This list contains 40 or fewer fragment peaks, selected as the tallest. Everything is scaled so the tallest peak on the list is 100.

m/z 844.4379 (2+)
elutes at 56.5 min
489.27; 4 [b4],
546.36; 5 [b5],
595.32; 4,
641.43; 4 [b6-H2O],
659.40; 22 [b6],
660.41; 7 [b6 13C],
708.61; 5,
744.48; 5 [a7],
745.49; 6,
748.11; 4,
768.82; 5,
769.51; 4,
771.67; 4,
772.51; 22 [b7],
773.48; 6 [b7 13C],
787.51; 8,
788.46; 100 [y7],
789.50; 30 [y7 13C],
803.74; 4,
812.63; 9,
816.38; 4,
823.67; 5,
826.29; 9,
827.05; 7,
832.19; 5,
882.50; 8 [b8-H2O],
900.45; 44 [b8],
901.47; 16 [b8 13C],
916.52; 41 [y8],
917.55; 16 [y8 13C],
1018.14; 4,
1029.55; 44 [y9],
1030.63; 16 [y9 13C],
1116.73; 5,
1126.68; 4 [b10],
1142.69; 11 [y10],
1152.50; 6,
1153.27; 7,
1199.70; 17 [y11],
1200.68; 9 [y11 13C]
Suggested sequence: M(+15.99)LDLGILQPESQTAR (confidence 90%)
PTMs: oxidation on M1
Chemical formula: C71H122N20O25S
Share of listed intensity explained: 81%
Cleavages seen: 6 of 14
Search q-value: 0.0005
Order not fixed by the main ion series: M1-L4, P9-E10, S11-R15

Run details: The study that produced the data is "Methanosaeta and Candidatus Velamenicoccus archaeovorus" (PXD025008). Conditions of this sample: run type: fraction series; organism: Methanosaeta and Candidatus Velamenicoccus archaeovorus (enrichment culture); material: cells; medium: methanogenic medium with limonene as carbon source; fraction: gel slice 02. Digest: trypsin. Fragmentation was carried out by CID, with LTQ Orbitrap Velos as the instrument. Low-resolution MS/MS; allow 0.5 m/z on fragment masses.